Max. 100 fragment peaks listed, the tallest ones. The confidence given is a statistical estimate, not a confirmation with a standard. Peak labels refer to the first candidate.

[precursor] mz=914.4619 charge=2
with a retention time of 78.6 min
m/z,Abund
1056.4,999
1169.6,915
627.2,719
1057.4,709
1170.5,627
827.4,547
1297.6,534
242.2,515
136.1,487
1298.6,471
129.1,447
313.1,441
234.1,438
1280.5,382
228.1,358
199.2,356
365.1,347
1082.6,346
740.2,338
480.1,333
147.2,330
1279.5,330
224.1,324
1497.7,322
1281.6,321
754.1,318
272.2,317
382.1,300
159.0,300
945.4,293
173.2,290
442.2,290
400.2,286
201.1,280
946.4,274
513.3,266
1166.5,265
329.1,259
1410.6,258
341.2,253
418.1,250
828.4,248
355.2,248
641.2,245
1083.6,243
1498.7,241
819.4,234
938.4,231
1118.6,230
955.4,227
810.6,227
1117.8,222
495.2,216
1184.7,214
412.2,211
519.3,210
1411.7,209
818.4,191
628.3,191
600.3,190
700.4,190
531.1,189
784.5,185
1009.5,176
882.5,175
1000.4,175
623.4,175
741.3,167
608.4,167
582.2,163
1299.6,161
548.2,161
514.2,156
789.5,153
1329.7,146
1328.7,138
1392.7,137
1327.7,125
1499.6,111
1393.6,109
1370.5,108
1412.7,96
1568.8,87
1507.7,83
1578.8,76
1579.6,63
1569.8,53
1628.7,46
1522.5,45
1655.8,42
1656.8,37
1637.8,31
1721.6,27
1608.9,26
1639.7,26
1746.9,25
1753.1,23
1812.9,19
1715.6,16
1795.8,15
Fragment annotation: y(1) +K (147.2), y(2) +S (234.1), y(3) +M (365.1), y(4) +D (480.1), y(5) +F (627.2), y(6) +I (740.2), y(7) +S (827.4), y(8) +Q (955.4), y(9) +T (1056.4), y(10) +L (1169.6), y(11) +Q (1297.6), y(12) +L (1410.6), y(13) +S (1497.7), y(14) +A (1568.8), y(15) +S (1655.8), b(2) +AT (173.2), b(5) +SAS (418.1), b(6) +L (531.1), y(1)-H2O (129.1), y(8)-NH3 (938.4), y(12)-H2O (1392.7), y(15)-H2O (1637.8), y(15)-H2O++ (819.4), b(4)-H2O (313.1), b(5)-H2O (400.2), b(6)-H2O (513.3), b(7)-H2O (641.2), y(5) 13C (628.3), y(6) 13C (741.3), y(9) 13C (1057.4), y(10) 13C (1170.5), y(11) 13C (1298.6), y(12) 13C (1411.7), y(13) 13C (1498.7), y(14) 13C (1569.8), y(15) 13C (1656.8)
Proposed sequence: ATSASLQLTQSIFDMSK
Reliability: 99%
Modified residues: none; Elemental formula: C78H130N20O28S; Calculated monoisotopic mass: 1826.9084 Da; Precursor mass error: +0.5 ppm; Share of listed intensity explained: 49%; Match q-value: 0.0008; Neutral mass: 1826.909 Da; Specificity: one end was not made by the enzyme; Order not shown by the fragments: A1-T2

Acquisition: Enzyme used for proteolysis: trypsin. Spectra from Orbitrap Fusion, fragmentation method HCD. The fragment scans are low resolution (about ±0.5 m/z).